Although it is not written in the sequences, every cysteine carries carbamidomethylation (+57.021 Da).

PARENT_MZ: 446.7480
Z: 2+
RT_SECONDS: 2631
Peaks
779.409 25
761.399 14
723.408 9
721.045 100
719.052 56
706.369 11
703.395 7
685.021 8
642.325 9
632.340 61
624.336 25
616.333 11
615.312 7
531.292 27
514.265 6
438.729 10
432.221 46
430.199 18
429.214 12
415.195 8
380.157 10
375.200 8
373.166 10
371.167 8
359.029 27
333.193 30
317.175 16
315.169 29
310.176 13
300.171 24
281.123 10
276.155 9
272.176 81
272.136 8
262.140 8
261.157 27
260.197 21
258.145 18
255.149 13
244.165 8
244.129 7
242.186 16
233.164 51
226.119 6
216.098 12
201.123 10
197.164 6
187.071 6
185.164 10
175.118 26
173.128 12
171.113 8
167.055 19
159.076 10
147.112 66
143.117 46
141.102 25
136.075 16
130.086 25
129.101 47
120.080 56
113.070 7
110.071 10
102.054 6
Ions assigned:
imm(F)	120.080
y1-18	129.101
y1-17	130.086
y1	147.112
a2	233.164
y2-17	244.129
int. TVG	258.145
b2	261.157
y3	375.200
y4-17	415.195
y4	432.221
y5-17	514.265
y5	531.292
b6-17	615.312
b6	632.340
y7-18	761.399
y7	779.409
Sequence: IFTVGNNK
How sure: 0.99
Alternative assignments: none close
Mods: none; Calculated monoisotopic mass: 891.4814 Da; Error: +0.0 ppm; Intensity explained: 37%; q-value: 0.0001; Observed mass: 891.481 Da; Residues the ladder does not order: none

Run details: Sample details: organism: Cuerna striata; material: spermatostyles (pooled from several males); extract: SDS-PAGE gel slice, in-gel tryptic digest; fraction: gel slice 2. Protein cleavage by trypsin. Measurements were performed with Orbitrap Fusion Lumos as the instrument.